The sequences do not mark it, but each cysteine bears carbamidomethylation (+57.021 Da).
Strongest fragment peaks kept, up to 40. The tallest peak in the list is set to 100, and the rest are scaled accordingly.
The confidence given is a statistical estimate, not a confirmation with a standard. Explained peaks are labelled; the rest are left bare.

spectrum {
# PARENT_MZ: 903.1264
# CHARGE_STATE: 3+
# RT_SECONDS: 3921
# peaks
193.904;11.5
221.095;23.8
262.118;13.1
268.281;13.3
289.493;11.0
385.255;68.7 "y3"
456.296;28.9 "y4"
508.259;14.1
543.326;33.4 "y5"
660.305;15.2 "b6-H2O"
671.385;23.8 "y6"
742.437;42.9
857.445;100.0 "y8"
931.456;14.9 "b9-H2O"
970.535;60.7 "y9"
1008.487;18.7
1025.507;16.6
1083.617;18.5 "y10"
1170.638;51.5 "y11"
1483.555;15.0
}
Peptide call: VAGTWYSLAMAASDISLLDAQSAPLR (probable, 90%)
PTMs: none | Formula: C120H191N31O38S | Calculated monoisotopic mass: 2706.3687 Da | Share of listed intensity explained: 70% | Cleavages seen: 8 of 25 | Organism: Bos taurus | Order taken from the database: V1-I15, D19-A20, P24-R26

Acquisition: The sample derives from Homo sapiens. The protease used was trypsin.